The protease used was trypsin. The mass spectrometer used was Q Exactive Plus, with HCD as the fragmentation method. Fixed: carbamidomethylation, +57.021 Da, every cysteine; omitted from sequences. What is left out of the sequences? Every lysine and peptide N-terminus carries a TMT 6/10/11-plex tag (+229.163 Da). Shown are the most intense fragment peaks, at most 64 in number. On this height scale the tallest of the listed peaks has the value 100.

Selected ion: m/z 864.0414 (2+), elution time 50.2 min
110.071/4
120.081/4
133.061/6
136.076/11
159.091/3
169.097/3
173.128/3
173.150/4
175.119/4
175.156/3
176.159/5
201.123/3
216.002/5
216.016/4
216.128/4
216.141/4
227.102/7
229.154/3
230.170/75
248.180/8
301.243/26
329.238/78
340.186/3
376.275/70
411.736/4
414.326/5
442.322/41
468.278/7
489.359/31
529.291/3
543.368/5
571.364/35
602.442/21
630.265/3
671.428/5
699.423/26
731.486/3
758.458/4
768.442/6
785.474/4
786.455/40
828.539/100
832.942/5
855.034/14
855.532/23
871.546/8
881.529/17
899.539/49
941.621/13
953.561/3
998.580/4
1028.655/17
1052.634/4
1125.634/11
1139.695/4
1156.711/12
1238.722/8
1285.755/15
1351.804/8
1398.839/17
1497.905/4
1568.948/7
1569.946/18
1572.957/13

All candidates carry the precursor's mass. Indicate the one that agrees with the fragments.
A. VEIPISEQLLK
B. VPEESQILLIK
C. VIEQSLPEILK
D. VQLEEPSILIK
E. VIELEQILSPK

C (VIEQSLPEILK).

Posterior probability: 99%
Labelled peaks: {"376.275": "y1", "489.359": "y2", "602.442": "y3", "731.486": "y4", "828.539": "y5", "941.621": "y6", "1028.655": "y7", "1156.711": "y8", "1285.755": "y9", "1398.839": "y10", "329.238": "b1", "442.322": "b2", "571.364": "b3", "699.423": "b4", "786.455": "b5", "899.539": "b6", "1125.634": "b8", "1238.722": "b9", "1351.804": "b10", "1139.695": "y8-NH3", "768.442": "b5-H2O", "881.529": "b6-H2O", "301.243": "a1", "414.326": "a2", "543.368": "a3", "671.428": "a4", "758.458": "a5", "871.546": "a6", "855.034": "prec-H2O++", "855.532": "prec-NH3++", "173.128": "internal-SL-CO", "201.123": "internal-SL", "227.102": "internal-PE", "340.186": "internal-LPE", "230.170": "intact tag"}